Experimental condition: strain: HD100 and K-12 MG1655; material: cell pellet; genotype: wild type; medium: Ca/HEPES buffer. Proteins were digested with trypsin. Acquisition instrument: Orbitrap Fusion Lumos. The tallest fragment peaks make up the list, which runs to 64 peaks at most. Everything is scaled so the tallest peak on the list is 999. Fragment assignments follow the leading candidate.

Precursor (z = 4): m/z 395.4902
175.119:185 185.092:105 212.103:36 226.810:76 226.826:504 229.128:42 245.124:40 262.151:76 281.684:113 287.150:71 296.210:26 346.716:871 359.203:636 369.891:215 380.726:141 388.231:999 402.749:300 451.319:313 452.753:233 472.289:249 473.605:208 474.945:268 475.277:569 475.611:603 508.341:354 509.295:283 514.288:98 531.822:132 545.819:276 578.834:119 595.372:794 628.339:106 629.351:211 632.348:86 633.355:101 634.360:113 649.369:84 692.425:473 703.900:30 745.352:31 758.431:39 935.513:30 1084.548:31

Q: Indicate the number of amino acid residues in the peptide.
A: Its length is 10 residues.

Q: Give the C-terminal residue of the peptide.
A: That is arginine (R).

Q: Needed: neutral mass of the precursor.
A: Neutral mass: 1577.932 Da; formula: (m/z − 1.00728) × 4.

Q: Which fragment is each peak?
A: 175.119 y1, 262.151 y2, 359.203 y3, 472.289 y4, 388.231 y6²⁺, 452.753 y7²⁺, 509.295 y8²⁺, 281.684 b2²⁺, 402.749 b4²⁺, 369.891 b6³⁺, 245.124 y2-NH3, 758.431 y6-NH3, 578.834 y9-NH3²⁺, 545.819 b6-NH3²⁺

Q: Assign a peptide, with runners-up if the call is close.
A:
1. [TMTpro]-TRLEFRIPSR, very high, 99%